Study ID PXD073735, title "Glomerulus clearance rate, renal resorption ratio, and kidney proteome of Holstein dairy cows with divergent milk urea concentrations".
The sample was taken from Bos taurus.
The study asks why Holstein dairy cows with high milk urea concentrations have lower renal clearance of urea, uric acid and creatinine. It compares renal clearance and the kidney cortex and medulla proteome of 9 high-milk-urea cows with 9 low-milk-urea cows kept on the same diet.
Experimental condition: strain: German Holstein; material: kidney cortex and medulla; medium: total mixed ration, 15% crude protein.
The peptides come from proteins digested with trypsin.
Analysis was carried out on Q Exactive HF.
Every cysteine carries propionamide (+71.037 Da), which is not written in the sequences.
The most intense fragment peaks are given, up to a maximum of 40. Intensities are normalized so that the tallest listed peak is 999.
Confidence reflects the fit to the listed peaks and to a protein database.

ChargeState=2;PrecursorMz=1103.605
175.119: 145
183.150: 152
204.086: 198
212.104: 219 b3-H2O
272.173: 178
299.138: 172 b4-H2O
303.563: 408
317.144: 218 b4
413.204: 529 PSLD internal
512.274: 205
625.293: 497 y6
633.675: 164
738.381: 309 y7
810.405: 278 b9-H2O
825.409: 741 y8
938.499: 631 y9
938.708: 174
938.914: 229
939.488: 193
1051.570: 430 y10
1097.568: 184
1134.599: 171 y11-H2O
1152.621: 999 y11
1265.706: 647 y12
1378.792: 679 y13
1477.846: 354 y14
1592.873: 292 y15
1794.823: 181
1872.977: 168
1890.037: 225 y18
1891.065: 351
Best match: ASASPSLDVLITLLSLGSNGYK, high
PTMs: none
Formula: C98H164N24O33
Monoisotopic mass: 2205.1893 Da
Matched intensity: 72%
Bonds covered: 11 of 21
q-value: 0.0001
From protein: O-phosphoseryl-tRNA(Sec) selenium transferase (SEPSECS, E1BPY3)
Residues: 396-417
Protein's organism: Bos taurus
Stretches of unproven order: A1-S4, P5-L7, G17-K22